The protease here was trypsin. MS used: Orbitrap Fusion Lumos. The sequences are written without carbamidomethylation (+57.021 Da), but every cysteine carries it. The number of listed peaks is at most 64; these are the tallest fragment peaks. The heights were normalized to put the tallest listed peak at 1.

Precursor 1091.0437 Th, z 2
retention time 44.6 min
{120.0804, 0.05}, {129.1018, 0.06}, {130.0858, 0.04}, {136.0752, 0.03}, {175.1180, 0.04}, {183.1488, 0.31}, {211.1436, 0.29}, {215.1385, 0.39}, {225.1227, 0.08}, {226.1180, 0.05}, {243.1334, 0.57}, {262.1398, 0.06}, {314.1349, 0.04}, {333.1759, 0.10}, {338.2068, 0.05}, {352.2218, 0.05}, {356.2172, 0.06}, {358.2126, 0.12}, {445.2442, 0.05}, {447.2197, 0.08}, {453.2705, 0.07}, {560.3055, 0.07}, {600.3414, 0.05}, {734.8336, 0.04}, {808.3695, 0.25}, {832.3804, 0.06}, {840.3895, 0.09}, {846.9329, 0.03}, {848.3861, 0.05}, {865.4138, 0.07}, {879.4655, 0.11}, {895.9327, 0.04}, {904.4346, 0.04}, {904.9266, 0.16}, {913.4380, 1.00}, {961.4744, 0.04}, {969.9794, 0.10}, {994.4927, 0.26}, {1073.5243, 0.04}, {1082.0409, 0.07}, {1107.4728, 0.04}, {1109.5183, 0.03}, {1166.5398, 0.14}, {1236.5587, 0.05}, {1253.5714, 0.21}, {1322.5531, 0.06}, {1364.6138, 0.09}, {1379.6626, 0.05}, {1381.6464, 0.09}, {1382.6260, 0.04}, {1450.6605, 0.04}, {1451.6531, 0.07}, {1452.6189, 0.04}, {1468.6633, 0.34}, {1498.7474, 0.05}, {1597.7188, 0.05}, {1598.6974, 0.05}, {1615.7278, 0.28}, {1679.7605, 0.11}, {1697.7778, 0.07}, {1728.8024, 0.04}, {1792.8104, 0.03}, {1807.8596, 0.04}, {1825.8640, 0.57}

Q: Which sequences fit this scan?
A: EIIPIFSQSGDDRYLNADK
Match probability: 99%

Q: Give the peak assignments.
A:
262.1398	y2
333.1759	y3
447.2197	y4
560.3055	y5
879.4655	y7
994.4927	y8
1109.5183	y9
1166.5398	y10
1253.5714	y11
1468.6633	y13
734.8336	y13++
1615.7278	y14
808.3695	y14++
1728.8024	y15
1825.8640	y16
913.4380	y16++
969.9794	y17++
243.1334	b2
356.2172	b3
453.2705	b4
129.1018	y1-H2O
130.0858	y1-NH3
1364.6138	y12-NH3
1450.6605	y13-H2O
1597.7188	y14-H2O
1598.6974	y14-NH3
1807.8596	y16-H2O
904.4346	y16-H2O++
904.9266	y16-NH3++
961.4744	y17-NH3++
225.1227	b2-H2O
338.2068	b3-H2O
215.1385	a2
1082.0409	precursor-H2O++
183.1488	internal IP-CO
211.1436	internal IP
358.2126	internal PIF
445.2442	internal PIFS
120.0804	immonium F
136.0752	immonium Y

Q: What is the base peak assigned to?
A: m/z 913.4380: y16++, the last 16 residues (PIFSQSGDDRYLNADK), charge 2+.

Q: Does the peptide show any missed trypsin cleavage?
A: Yes: after R13 (1 in all).

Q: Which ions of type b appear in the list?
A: b2, b3 and b4.

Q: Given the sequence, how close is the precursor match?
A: theoretical_mz=1091.0448; error=-1.0 ppm.